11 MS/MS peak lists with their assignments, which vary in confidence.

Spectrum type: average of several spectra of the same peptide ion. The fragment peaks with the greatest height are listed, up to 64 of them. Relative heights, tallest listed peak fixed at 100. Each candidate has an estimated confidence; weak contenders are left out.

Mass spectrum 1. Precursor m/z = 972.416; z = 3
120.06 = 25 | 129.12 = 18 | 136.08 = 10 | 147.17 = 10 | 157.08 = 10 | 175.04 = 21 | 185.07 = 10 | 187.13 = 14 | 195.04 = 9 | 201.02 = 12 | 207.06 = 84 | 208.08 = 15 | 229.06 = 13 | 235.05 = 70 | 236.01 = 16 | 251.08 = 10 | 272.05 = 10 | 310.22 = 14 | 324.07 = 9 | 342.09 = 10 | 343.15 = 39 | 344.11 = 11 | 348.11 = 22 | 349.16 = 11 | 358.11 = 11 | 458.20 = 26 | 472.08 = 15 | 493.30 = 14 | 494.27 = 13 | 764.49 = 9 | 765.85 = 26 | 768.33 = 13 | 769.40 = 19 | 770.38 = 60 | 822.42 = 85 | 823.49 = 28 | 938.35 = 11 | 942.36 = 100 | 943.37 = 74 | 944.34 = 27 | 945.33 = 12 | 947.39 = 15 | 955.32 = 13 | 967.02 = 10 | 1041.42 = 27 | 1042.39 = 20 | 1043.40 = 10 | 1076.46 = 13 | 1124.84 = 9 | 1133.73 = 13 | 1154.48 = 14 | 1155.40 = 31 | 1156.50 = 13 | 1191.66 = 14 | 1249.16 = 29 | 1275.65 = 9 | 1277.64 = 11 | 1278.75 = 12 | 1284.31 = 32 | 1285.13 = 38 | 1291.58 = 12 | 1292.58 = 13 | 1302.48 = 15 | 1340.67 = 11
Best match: SFIADDDEEEEEDVHLVPN(deam)SADDAPR - very high
Fragment assignments: F immonium 120.06, y1-H2O 157.08, y1 175.04, a2 207.06, b2 235.05, y2 272.05, y3 343.15, b3 348.11, y4 458.20, y9 943.37, y9 iso1 944.34, y17++ 947.39, y10 1042.39, y10 iso1 1043.40, y19++ 1076.46, y11 1155.40, y11 iso1 1156.50, y21++ 1191.66, y22++ 1249.16, y23++ 1284.31, y12 1292.58

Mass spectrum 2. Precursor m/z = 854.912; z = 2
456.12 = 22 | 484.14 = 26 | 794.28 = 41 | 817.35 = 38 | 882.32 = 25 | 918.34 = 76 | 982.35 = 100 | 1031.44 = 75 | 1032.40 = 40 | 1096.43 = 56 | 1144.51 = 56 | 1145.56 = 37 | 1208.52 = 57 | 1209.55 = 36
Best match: SNADIIITSGGVSM(ox)GDR - low
Fragment assignments: b5-NH3 484.14, y8 794.28, y10 982.35, y12 1208.52, y12 iso1 1209.55

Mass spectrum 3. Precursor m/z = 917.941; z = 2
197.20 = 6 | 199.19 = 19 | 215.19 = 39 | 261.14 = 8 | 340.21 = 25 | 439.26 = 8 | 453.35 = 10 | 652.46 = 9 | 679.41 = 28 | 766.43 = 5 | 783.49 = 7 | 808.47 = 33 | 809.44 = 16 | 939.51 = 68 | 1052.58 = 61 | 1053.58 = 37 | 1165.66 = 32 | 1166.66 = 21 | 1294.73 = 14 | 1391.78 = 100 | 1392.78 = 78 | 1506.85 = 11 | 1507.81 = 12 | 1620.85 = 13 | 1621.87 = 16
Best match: TINDPELLMEMMEIR - very high
Fragment assignments: b2-H2O 197.20, b2 215.19, b6-H2O 652.46, y5 679.41, b7-NH3 766.43, b7 783.49, y6 808.47, y6 iso1 809.44, y7 939.51, y8 1052.58, y8 iso1 1053.58, y9 1165.66, y9 iso1 1166.66, y10 1294.73, y11 1391.78, y11 iso1 1392.78, y12 1506.85, y12 iso1 1507.81, y13 1620.85, y13 iso1 1621.87

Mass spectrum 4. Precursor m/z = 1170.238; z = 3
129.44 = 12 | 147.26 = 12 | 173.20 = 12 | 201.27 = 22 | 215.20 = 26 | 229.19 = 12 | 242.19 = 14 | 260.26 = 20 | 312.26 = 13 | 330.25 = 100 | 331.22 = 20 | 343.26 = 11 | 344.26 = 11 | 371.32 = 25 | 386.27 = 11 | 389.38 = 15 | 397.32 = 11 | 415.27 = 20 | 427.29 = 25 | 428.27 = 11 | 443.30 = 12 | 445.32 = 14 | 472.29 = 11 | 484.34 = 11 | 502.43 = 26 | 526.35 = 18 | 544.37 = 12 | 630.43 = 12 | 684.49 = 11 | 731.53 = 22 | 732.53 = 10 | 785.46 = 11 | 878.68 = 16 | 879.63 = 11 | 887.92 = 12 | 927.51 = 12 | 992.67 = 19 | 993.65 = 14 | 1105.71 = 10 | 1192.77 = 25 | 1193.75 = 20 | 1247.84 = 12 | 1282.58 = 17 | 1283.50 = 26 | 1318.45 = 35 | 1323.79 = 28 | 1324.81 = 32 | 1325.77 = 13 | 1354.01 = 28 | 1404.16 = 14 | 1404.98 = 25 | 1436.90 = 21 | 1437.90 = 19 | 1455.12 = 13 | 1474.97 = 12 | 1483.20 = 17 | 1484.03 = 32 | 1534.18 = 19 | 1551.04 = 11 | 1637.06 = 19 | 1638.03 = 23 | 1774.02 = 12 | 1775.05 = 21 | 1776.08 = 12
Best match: VDDLTGTTAAANN(deam)MMDIHSLIMSLNFTQIEIK - very low / VDDLTGTTAAAN(deam)NMMDIHSLIMSLNFTQIEIK - very low / VDDLTGTTAAANNMMDIHSLIMSLN(deam)FTQIEIK - very low
Too few site-determining ions to place the modification firmly.
Fragment assignments under the best match: y1 147.26, b2 215.20, y2-H2O 242.19, y2 260.26, b3-H2O 312.26, b3 330.25, y3-H2O 371.32, y3 389.38, a4 415.27, b4 443.30, y4-H2O 484.34, y4 502.43, b5-H2O 526.35, b5 544.37, y5 630.43, b7-H2O 684.49, y6 731.53, y6 iso1 732.53, b8-H2O 785.46, y7 878.68, y7 iso1 879.63, b10-H2O 927.51, y8 992.67, y8 iso1 993.65, y9 1105.71, y10 1192.77, y10 iso1 1193.75, y22++ 1282.58, y23++ 1318.45, y11 1323.79, y24++ 1354.01, y25++ 1404.16, y12 1436.90, y12 iso1 1437.90, y26++ 1455.12, y27++ 1483.20, y28++ 1534.18, y14 1637.06, y14 iso1 1638.03, y15 1774.02

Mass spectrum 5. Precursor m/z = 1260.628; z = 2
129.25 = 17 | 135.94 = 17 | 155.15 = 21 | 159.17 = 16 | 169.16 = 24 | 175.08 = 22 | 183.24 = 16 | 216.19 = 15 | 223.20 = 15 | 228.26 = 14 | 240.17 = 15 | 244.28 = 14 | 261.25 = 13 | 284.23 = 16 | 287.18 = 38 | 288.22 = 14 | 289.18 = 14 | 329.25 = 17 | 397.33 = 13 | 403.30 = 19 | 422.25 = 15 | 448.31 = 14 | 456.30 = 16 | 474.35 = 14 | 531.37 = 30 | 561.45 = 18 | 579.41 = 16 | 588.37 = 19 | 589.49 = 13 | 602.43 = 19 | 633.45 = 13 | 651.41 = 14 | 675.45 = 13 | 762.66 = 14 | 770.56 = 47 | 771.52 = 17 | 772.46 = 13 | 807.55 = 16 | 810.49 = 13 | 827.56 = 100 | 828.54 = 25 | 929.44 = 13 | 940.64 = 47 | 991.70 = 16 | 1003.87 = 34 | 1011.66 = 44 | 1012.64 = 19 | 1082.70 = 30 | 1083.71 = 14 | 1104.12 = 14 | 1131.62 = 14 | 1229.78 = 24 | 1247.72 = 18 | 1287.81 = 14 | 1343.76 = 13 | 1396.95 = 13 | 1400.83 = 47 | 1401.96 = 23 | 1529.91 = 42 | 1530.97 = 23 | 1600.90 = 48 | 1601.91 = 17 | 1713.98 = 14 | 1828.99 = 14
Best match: SYTNLLDLAEGNFAALGPAAGAGGGGR - very high
Fragment assignments: a2 223.20, y4-NH3 329.25, y5 403.30, b4-H2O 448.31, y6-H2O 456.30, y6 474.35, y7 531.37, b5-H2O 561.45, b5 579.41, y8 602.43, b6-NH3 675.45, y10 770.56, y10 iso1 771.52, b7 807.55, y11-NH3 810.49, y11 827.56, y11 iso1 828.54, y12 940.64, b9 991.70, y13 1011.66, y13 iso1 1012.64, y14 1082.70, y14 iso1 1083.71, y15 1229.78, y16 1343.76, y17 1400.83, y17 iso1 1401.96, y18 1529.91, y18 iso1 1530.97, y19 1600.90, y19 iso1 1601.91, y20 1713.98, y21 1828.99

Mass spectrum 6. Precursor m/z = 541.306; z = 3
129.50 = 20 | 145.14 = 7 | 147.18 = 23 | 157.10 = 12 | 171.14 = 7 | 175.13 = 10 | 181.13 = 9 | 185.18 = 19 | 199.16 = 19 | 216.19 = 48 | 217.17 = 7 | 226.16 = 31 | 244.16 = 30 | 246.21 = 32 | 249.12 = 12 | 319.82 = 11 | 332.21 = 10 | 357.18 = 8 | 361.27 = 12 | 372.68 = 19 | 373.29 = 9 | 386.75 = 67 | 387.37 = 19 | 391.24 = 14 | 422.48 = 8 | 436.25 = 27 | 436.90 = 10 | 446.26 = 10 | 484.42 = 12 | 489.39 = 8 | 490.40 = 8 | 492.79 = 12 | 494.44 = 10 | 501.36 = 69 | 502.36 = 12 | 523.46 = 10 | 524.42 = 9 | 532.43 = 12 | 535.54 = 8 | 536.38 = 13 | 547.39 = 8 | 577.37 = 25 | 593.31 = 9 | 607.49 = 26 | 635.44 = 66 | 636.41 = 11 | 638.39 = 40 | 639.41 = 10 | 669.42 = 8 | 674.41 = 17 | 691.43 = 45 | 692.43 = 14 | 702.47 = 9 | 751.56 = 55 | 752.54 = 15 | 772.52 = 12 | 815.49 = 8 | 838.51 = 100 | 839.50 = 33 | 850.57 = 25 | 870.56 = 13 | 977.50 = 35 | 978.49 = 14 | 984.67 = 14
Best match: RQPPGVHVLHPQTR - very high
Fragment assignments: y1 175.13, y5++ 319.82, b7++ 386.75, b8++ 436.25, y13+++ 489.39, b9++ 492.79, y8++ 494.44, y4 501.36, y4 iso1 502.36, b5 536.38, b6 635.44, b6 iso1 636.41, y5 638.39, y5 iso1 639.41, y12++ 669.42, y6 751.56, y6 iso1 752.54, b7 772.52, y7 850.57, b9 984.67

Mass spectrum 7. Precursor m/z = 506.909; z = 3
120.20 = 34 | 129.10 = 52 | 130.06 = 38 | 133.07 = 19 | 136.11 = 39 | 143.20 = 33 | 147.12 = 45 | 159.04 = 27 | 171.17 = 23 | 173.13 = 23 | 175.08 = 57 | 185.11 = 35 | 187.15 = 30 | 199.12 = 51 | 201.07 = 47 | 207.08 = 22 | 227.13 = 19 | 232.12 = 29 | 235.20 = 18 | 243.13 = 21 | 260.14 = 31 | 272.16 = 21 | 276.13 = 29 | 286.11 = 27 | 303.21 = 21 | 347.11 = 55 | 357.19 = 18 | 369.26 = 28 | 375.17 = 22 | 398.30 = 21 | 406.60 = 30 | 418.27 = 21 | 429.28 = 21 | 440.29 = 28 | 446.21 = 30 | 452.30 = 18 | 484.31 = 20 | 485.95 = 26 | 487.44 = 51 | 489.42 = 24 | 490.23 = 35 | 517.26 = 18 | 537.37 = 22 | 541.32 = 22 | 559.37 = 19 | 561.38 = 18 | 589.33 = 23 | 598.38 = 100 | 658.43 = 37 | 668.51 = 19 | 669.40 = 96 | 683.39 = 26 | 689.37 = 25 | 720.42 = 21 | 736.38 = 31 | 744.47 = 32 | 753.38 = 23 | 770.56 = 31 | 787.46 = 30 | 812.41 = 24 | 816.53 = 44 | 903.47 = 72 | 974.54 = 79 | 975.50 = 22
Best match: VC(cam)DAVASFAGTAHGR - very high
Fragment assignments: F immonium 120.20, y1 175.08, y3++ 185.11, y2 or a2 232.12, b2 260.14, a3 347.11, b3-H2O 357.19, y3 369.26, b3 375.17, a4 418.27, y4 440.29, b4 446.21, y9++ or b9-H2O++ 452.30, a5 517.26, y11++ 537.37, y5 541.32, y6 598.38, y7 669.40, y8 816.53, y9 903.47, y10 974.54, y10 iso1 975.50

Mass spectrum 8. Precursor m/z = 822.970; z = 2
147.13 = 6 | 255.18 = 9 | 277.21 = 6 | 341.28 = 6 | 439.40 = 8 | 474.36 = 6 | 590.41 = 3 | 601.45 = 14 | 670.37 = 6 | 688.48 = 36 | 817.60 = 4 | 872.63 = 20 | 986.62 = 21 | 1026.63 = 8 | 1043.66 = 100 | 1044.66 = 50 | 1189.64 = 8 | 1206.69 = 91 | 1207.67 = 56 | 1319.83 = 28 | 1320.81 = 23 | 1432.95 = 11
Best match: VLLLYGNALSSEIPR - very high
Fragment assignments: y2-NH3 255.18, b4 439.40, y5 601.45, y6-H2O 670.37, y6 688.48, y8 872.63, y9 986.62, y10 1043.66, y11-NH3 1189.64, y11 1206.69, y11 iso1 1207.67, y12 1319.83, y12 iso1 1320.81, y13 1432.95

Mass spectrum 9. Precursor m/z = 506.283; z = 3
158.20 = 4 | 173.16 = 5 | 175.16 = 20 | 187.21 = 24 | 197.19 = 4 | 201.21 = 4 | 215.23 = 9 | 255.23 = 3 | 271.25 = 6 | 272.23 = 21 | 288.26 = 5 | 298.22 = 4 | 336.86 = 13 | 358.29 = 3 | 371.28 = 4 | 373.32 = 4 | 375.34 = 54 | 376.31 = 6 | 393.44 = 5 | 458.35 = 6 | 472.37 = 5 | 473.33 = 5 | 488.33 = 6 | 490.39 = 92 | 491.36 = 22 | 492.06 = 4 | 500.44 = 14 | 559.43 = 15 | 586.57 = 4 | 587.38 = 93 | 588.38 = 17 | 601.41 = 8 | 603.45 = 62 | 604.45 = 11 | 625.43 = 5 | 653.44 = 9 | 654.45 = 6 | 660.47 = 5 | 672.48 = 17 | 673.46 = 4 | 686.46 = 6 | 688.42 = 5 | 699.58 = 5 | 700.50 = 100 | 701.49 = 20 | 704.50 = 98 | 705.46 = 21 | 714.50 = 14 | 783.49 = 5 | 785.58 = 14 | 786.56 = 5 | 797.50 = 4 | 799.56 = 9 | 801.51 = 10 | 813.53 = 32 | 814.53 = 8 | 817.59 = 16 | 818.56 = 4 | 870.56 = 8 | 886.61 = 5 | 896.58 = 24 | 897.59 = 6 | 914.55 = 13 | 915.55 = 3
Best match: VDRSEILTLDSIR - very high
Fragment assignments: y1-NH3 158.20, y1 175.16, a2 187.21, b2-H2O 197.19, b2 215.23, y2-NH3 271.25, y2 288.26, y3-NH3 358.29, b3 371.28, y3 375.34, y3 iso1 376.31, b4 458.35, y4-H2O 472.37, y4 490.39, y4 iso1 491.36, parent-H2O+++ 500.44, b5 587.38, b5 iso1 588.38, y5 603.45, y5 iso1 604.45, y6-H2O 686.46, b6 700.50, b6 iso1 701.49, y6 704.50, y6 iso1 705.46, y7-H2O 799.56, b7 813.53, b7 iso1 814.53, y7 817.59, y7 iso1 818.56, b8-H2O 896.58, b8 914.55, b8 iso1 915.55

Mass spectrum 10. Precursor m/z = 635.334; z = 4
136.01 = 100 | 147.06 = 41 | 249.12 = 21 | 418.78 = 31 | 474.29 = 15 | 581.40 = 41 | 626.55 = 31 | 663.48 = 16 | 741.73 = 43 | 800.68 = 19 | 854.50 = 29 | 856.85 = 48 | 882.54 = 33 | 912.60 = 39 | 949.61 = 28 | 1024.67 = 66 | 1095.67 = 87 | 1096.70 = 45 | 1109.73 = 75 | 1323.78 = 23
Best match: RYFGGDSVGYLDIALVSHVGWVK - high
Fragment assignments: Y immonium 136.01, y1 147.06, b5 581.40, y14++ 800.68, a8 854.50, b8 882.54, y9 1024.67, y10 1095.67, y10 iso1 1096.70, y12 1323.78

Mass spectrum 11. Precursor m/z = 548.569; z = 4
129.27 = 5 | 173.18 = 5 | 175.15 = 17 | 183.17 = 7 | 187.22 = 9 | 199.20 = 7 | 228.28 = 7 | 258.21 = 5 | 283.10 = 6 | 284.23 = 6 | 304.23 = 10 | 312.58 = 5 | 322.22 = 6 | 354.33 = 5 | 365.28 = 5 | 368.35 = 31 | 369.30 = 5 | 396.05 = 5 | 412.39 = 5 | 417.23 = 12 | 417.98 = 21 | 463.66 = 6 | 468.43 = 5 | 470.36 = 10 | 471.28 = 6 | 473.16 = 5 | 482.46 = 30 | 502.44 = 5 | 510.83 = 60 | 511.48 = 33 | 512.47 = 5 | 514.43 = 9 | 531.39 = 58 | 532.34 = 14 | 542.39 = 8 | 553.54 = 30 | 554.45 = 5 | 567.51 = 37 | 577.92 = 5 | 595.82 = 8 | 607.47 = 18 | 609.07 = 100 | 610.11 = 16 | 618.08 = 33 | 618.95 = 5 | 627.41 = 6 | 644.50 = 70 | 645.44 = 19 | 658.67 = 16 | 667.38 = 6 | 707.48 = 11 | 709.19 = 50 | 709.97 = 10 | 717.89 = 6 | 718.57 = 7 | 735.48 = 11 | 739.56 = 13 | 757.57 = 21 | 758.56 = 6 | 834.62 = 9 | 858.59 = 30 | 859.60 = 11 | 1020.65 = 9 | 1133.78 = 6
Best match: RTLVHQVEGITVTLLNLER - very high
Fragment assignments: a1 129.27, y1 175.15, b2 258.21, y2 304.23, b3-NH3 354.33, b6++ 368.35, y3 417.23, b7++ 417.98, b4 470.36, b8++ 482.46, b9++ 510.83, y4-NH3 514.43, y4 531.39, y4 iso1 532.34, b10++ 567.51, b5 607.47, b11-H2O++ 609.07, b11++ 618.08, y5-NH3 627.41, y5 644.50, y5 iso1 645.44, b12-H2O++ 658.67, a6 707.48, b13-H2O++ 709.19, b6 735.48, y6-H2O 739.56, y6 757.57, y6 iso1 758.56, b7 834.62, y7 858.59, y7 iso1 859.60, b9 1020.65, b10 1133.78

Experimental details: Species of origin: Zea mays. Fragmentation type: HCD. Expect fragment mass errors of up to 0.5 m/z.